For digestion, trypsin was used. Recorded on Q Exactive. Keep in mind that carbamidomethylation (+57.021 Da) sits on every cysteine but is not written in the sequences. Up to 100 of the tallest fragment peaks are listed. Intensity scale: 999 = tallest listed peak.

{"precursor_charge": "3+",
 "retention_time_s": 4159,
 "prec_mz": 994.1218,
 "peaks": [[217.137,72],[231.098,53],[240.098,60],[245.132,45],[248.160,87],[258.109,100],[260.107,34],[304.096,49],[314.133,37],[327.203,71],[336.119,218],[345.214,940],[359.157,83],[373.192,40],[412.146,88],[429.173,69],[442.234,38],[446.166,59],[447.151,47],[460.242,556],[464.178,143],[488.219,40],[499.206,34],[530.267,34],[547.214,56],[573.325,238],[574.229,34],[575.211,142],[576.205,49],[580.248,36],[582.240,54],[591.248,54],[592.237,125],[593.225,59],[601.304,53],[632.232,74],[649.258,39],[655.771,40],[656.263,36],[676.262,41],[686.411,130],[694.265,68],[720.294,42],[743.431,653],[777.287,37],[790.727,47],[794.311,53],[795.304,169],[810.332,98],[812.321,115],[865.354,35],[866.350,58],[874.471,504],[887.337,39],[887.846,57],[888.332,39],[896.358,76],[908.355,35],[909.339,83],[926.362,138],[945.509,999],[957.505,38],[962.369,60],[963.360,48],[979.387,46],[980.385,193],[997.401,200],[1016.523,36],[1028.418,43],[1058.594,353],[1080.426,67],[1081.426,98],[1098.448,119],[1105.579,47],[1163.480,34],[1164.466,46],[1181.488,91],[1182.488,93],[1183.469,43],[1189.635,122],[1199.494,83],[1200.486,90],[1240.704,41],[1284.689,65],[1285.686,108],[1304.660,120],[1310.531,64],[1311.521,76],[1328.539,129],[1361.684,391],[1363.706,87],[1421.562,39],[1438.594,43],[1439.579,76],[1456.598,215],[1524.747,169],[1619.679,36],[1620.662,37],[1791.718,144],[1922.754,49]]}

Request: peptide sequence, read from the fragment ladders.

Neutral mass 2979.344 Da (precursor m/z 994.1218, 3+).

Reading the y ions from the C-terminus, with water plus a proton (19.018) as the start:
y2 248.160: +229.142 = tentatively K + T, order unknown
y3 345.214: +97.054 = P
y4 460.242: +115.028 = D
y5 573.325: +113.083 = L/I
y6 686.411: +113.086 = L/I
y7 743.431: +57.020 = G
y8 874.471: +131.040 = M
y9 945.509: +71.038 = A
y10 1058.594: +113.085 = L/I
y11 1189.635: +131.041 = M
y12 1304.660: +115.025 = D
y13 1361.684: +57.024 = G
y14 1524.747: +163.063 = Y
From the end of the y ladder to the whole peptide (MH+): 1455.60 = residues not identified by this step

b series (read from the N-terminus; start 1.007, a proton):
b 258.109: +257.102 = tentatively A + W, or C(+57.02) + P, or E + Q, order unknown
b 429.173: +171.064 = tentatively G + N, order unknown
b 592.237: +163.064 = Y
b 649.258: +57.021 = G
b 812.321: +163.063 = Y
b 926.362: +114.041 = N
b 997.401: +71.039 = A
b 1098.448: +101.047 = T
b 1199.494: +101.046 = T
b 1328.539: +129.045 = E
b 1456.598: +128.059 = Q
b 1791.718: +335.120 = residues not identified by this step
b 1922.754: +131.036 = M

From these steps alone: {257.102}{171.064}YGYNATTEQYGDMLAMGLLDP{229.142}. L is written for L/I.

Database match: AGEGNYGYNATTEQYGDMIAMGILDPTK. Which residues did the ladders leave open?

AGE weighs 257.101, for the gap of 257.102.
GN weighs 171.064, for the gap of 171.064.
TK weighs 229.143, for the gap of 229.142.
The whole peptide comes to 2979.327 Da, against 2979.344 measured.

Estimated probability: 99%
Peak labels: 248.16 [y2] | 345.21 [y3] | 460.24 [y4] | 573.33 [y5] | 686.41 [y6] | 743.43 [y7] | 874.47 [y8] | 945.51 [y9] | 1058.59 [y10] | 1189.64 [y11] | 1304.66 [y12] | 1361.68 [y13] | 1524.75 [y14] | 258.11 [b3] | 429.17 [b5] | 592.24 [b6] | 649.26 [b7] | 812.32 [b8] | 926.36 [b9] | 997.40 [b10] | 1098.45 [b11] | 1199.49 [b12] | 1328.54 [b13] | 1456.60 [b14] | 1791.72 [b17] | 1922.75 [b18] | 327.20 [y3-H2O] | 442.23 [y4-H2O] | 240.10 [b3-H2O] | 412.15 [b5-NH3] | 574.23 [b6-H2O] | 575.21 [b6-NH3] | 632.23 [b7-NH3] | 794.31 [b8-H2O] | 908.36 [b9-H2O] | 909.34 [b9-NH3] | 979.39 [b10-H2O] | 980.39 [b10-NH3] | 1081.43 [b11-NH3] | 1181.49 [b12-H2O] | 1310.53 [b13-H2O] | 1311.52 [b13-NH3] | 1438.59 [b14-H2O] | 1439.58 [b14-NH3] | 217.14 [int. MI-CO] | 231.10 [int. TE] | 245.13 [int. MI] | 260.11 [int. AMG] | 304.10 [int. GDM] | 314.13 [int. DPT] | 336.12 [int. YGD] | 359.16 [int. TEQ] | 373.19 [int. IAMG] | 464.18 [int. EGNY] | 576.21 [b6-NH3 M+1] | 1182.49 [b12-H2O M+1] | 1200.49 [b12 M+1]